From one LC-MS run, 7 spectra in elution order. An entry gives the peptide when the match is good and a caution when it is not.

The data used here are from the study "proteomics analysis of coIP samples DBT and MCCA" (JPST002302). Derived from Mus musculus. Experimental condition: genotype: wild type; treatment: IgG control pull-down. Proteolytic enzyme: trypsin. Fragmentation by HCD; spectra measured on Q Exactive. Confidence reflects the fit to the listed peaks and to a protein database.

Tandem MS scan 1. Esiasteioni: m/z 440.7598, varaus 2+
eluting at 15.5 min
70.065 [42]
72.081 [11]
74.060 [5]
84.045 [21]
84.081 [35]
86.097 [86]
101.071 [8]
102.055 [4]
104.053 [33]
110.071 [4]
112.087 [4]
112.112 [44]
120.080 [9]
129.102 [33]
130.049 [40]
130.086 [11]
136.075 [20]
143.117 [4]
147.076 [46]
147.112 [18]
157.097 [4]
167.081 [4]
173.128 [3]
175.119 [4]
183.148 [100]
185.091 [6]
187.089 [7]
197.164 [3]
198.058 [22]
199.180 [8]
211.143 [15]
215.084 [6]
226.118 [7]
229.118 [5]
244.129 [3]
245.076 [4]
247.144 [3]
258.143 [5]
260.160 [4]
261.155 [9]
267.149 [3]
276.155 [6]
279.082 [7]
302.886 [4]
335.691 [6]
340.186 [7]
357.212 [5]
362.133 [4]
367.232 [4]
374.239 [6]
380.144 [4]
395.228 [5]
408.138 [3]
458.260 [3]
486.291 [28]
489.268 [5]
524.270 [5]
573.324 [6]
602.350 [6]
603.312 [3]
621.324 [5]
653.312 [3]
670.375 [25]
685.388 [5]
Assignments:
| m/z | ion |
|---|---|
| 147.112 | y(1)+ |
| 276.155 | y(2)+ |
| 486.291 | y(4)+ |
| 573.324 | y(5)+ |
| 670.375 | y(6)+ |
| 335.691 | y(6)++ |
| 211.143 | b(2)+ |
| 395.228 | b(4)+ |
| 129.102 | y(1)-H2O+ |
| 130.086 | y(1)-NH3+ |
| 258.143 | y(2)-H2O+ |
| 183.148 | a(2)+ |
| 367.232 | a(4)+ |
| 157.097 | internal PS-CO |
| 167.081 | internal PS-H2O |
| 185.091 | internal PS |
| 340.186 | internal PIE |
| 524.270 | internal PSPIE |
| 70.065 | P immonium |
| 84.045 | E-H2O immonium |
| 84.081 | K-NH3 immonium |
| 86.097 | L/I immonium |
| 102.055 | E immonium |
Potential peptides: {"(+26.02)-ALPSPIEK": 0.85}
Bonds covered: 5 of 7 | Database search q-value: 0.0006

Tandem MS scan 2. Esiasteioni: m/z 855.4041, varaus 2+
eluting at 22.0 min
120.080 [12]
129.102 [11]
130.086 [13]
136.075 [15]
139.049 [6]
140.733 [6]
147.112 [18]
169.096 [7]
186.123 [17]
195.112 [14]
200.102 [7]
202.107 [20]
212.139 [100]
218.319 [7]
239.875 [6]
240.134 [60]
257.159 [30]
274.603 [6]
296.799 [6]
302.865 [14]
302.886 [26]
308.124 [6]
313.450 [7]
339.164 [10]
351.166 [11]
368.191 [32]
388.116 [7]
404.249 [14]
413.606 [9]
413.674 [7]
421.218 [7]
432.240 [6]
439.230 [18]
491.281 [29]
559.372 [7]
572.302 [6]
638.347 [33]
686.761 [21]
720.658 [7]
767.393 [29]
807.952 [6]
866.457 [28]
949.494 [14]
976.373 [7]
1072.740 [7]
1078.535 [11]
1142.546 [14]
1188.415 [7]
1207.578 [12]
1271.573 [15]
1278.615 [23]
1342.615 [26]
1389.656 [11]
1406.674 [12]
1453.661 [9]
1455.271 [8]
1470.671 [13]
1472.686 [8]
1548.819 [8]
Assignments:
| m/z | ion |
|---|---|
| 147.112 | y(1)+ |
| 404.249 | y(4)+ |
| 491.281 | y(5)+ |
| 638.347 | y(6)+ |
| 767.393 | y(7)+ |
| 866.457 | y(8)+ |
| 1142.546 | y(10)+ |
| 1271.573 | y(11)+ |
| 1342.615 | y(12)+ |
| 1470.671 | y(13)+ |
| 240.134 | b(2)+ |
| 368.191 | b(3)+ |
| 439.230 | b(4)+ |
| 129.102 | y(1)-H2O+ |
| 130.086 | y(1)-NH3+ |
| 949.494 | y(9)-CH4SO+ |
| 1078.535 | y(10)-CH4SO+ |
| 1207.578 | y(11)-CH4SO+ |
| 1278.615 | y(12)-CH4SO+ |
| 1406.674 | y(13)-CH4SO+ |
| 1453.661 | y(13)-NH3+ |
| 351.166 | b(3)-NH3+ |
| 421.218 | b(4)-H2O+ |
| 212.139 | a(2)+ |
| 200.102 | internal QA |
| 120.080 | F immonium |
Potential peptides: {"(+26.02)-NVQAEEM(+15.99)VEFSSGLK": 0.80}

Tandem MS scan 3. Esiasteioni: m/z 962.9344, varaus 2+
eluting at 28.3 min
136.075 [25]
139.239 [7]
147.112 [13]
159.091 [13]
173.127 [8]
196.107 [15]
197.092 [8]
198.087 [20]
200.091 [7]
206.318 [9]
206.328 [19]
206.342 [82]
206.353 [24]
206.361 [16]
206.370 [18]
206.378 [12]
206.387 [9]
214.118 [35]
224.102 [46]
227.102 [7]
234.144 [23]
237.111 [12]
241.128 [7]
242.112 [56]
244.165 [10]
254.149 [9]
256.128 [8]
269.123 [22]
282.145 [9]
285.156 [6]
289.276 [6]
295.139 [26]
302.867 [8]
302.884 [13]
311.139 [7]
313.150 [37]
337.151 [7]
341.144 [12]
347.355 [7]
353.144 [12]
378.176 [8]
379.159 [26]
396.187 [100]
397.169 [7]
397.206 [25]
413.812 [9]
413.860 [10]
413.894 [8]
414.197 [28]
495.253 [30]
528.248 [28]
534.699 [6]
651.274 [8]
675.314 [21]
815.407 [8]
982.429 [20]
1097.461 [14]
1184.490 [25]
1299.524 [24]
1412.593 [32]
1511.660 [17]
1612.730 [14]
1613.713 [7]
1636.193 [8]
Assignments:
| m/z | ion |
|---|---|
| 147.112 | y(1)+ |
| 234.144 | y(2)+ |
| 397.206 | y(3)+ |
| 528.248 | y(4)+ |
| 675.314 | y(5)+ |
| 982.429 | y(8)+ |
| 1097.461 | y(9)+ |
| 1184.490 | y(10)+ |
| 1299.524 | y(11)+ |
| 1412.593 | y(12)+ |
| 1511.660 | y(13)+ |
| 242.112 | b(2)+ |
| 313.150 | b(3)+ |
| 414.197 | b(4)+ |
| 224.102 | b(2)-H2O+ |
| 295.139 | b(3)-H2O+ |
| 396.187 | b(4)-H2O+ |
| 397.169 | b(4)-NH3+ |
| 495.253 | b(5)-H2O+ |
| 214.118 | a(2)+ |
| 285.156 | a(3)+ |
| 311.139 | internal YF |
| 136.075 | Y immonium |
Potential peptides: {"(+26.02)-NTATVLDSDGSYFMYSK": 0.90}
Bonds covered: 13 of 16 | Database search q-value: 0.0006

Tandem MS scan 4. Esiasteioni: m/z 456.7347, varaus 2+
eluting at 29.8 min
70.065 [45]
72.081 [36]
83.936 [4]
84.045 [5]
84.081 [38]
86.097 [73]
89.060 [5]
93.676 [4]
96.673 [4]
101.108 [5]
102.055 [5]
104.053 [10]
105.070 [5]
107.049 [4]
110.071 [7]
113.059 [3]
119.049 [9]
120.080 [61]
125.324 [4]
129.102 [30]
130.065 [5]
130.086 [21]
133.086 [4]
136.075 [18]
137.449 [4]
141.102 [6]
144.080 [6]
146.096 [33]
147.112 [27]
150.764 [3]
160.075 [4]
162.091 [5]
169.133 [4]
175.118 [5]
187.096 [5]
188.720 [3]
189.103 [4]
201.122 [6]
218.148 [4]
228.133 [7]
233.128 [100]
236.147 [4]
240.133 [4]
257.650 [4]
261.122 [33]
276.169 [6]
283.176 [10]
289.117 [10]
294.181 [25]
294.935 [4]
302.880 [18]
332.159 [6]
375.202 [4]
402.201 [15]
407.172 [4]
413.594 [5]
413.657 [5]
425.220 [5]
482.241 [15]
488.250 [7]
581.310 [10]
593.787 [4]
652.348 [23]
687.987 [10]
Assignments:
| m/z | ion |
|---|---|
| 147.112 | y(1)+ |
| 294.181 | y(2)+ |
| 425.220 | y(3)+ |
| 482.241 | y(4)+ |
| 581.310 | y(5)+ |
| 652.348 | y(6)+ |
| 261.122 | b(2)+ |
| 332.159 | b(3)+ |
| 488.250 | b(5)+ |
| 129.102 | y(1)-H2O+ |
| 130.086 | y(1)-NH3+ |
| 276.169 | y(2)-H2O+ |
| 233.128 | a(2)+ |
| 228.133 | internal AVG |
| 375.202 | internal FAVG |
| 72.081 | V immonium |
| 84.081 | K-NH3 immonium |
| 101.108 | K immonium |
| 104.053 | M immonium |
| 120.080 | F immonium |
Potential peptides: {"(+26.02)-SFAVGMFK": 0.85}
Bonds covered: 6 of 7 | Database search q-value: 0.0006 | Species: Mus musculus

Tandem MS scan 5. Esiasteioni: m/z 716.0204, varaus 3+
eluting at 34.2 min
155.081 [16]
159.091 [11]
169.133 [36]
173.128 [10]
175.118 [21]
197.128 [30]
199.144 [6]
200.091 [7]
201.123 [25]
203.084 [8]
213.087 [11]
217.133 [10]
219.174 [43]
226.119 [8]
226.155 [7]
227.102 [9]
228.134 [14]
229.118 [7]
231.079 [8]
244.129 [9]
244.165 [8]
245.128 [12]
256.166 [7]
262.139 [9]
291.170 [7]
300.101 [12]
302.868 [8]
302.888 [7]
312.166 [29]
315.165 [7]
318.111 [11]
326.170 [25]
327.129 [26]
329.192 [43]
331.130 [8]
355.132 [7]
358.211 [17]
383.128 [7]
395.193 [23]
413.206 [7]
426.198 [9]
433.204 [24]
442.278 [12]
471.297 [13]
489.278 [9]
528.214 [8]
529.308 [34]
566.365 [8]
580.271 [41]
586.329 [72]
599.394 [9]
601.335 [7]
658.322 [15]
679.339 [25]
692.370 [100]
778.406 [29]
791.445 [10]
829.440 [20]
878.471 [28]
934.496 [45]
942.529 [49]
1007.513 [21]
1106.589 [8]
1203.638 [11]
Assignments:
| m/z | ion |
|---|---|
| 262.139 | y(2)+ |
| 433.204 | y(4)+ |
| 580.271 | y(5)+ |
| 679.339 | y(6)+ |
| 778.406 | y(7)+ |
| 934.496 | y(9)+ |
| 231.079 | b(2)+ |
| 318.111 | b(3)+ |
| 658.322 | b(6)+ |
| 244.129 | y(2)-H2O+ |
| 300.101 | b(3)-H2O+ |
| 528.214 | b(5)-NH3+ |
| 203.084 | a(2)+ |
| 256.166 | internal VGV |
| 315.165 | internal SLN |
| 327.129 | internal PDN |
| 426.198 | internal PDNV |
Potential peptides: {"(+26.02)-GM(+15.99)SLNLEPDNVGVVVFGNDK": 0.40}

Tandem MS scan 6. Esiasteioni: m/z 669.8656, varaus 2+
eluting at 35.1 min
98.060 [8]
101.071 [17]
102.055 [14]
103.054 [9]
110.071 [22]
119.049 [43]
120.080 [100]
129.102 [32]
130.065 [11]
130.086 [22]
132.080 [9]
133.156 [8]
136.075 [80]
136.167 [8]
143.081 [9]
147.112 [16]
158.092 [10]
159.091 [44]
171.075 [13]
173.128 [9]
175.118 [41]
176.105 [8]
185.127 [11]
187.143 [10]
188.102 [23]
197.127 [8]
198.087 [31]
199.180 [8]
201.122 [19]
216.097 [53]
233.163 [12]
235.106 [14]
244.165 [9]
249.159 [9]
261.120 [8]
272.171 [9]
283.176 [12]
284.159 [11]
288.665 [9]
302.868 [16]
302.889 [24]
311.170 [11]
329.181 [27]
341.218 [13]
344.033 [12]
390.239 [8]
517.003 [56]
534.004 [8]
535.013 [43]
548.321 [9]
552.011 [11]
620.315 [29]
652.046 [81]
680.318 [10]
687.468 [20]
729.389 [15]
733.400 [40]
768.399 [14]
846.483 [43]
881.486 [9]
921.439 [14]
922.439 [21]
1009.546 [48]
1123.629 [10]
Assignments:
| m/z | ion |
|---|---|
| 175.118 | y(1)+ |
| 846.483 | y(7)+ |
| 1009.546 | y(8)+ |
| 216.097 | b(2)+ |
| 329.181 | b(3)+ |
| 158.092 | y(1)-NH3+ |
| 198.087 | b(2)-H2O+ |
| 311.170 | b(3)-H2O+ |
| 188.102 | a(2)+ |
| 390.239 | internal LYL |
| 101.071 | Q immonium |
| 136.075 | Y immonium |
Potential peptides: {"NTLYLQMSIVR with an M+1 precursor": 0.99}
Formula: C59H100N16O17S | Bonds covered: 4 of 10 | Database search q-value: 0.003

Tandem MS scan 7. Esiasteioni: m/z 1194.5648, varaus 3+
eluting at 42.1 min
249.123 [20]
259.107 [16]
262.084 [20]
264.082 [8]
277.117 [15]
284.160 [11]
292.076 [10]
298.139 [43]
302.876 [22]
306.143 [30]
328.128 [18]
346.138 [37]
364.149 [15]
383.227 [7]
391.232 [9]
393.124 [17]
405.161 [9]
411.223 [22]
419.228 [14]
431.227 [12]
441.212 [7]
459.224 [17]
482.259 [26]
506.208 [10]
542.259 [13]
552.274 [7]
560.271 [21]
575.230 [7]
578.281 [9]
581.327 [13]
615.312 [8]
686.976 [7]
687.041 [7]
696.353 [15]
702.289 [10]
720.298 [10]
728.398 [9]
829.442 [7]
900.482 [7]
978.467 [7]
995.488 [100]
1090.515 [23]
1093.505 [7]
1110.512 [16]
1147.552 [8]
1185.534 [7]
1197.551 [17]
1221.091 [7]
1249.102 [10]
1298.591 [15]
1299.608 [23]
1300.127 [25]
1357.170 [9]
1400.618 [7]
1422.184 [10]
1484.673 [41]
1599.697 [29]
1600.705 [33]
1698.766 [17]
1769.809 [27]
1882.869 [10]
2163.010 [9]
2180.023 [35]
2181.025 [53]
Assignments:
| m/z | ion |
|---|---|
| 552.274 | y(4)+ |
| 995.488 | y(8)+ |
| 1110.512 | y(9)+ |
| 1197.551 | y(10)+ |
| 1298.591 | y(11)+ |
| 1484.673 | y(12)+ |
| 1599.697 | y(13)+ |
| 1698.766 | y(14)+ |
| 1769.809 | y(15)+ |
| 1882.869 | y(16)+ |
| 2180.023 | y(19)+ |
| 1090.515 | y(19)++ |
| 1249.102 | y(22)++ |
| 277.117 | b(2)+ |
| 364.149 | b(3)+ |
| 578.281 | b(5)+ |
| 978.467 | y(8)-NH3+ |
| 2163.010 | y(19)-NH3+ |
| 259.107 | b(2)-H2O+ |
| 346.138 | b(3)-H2O+ |
| 459.224 | b(4)-H2O+ |
| 560.271 | b(5)-H2O+ |
| 720.298 | b(6)-H2O+ |
| 249.123 | a(2)+ |
| 262.084 | internal TC(+57.02) |
| 264.082 | internal C(+57.02)M-CO |
| 292.076 | internal C(+57.02)M |
| 298.139 | internal PAE |
| 306.143 | internal TGF |
| 393.124 | internal TC(+57.02)M |
| 405.161 | internal C(+57.02)MI |
| 411.223 | internal LPAE |
| 419.228 | internal ITGF |
| 482.259 | internal PAEIA |
| 506.208 | internal LTC(+57.02)M |
| 581.327 | internal PAEIAV |
| 1600.705 | y(13)+ M+1 |
| 2181.025 | y(19)+ M+1 |
Potential peptides: {"EFSLTC(+57.02)MITGFLPAEIAVDWTSN(+0.98)GRTEQNYK with an M+2 precursor": 0.90}
Formula: C158H239N39O52S2 | Bonds covered: 15 of 30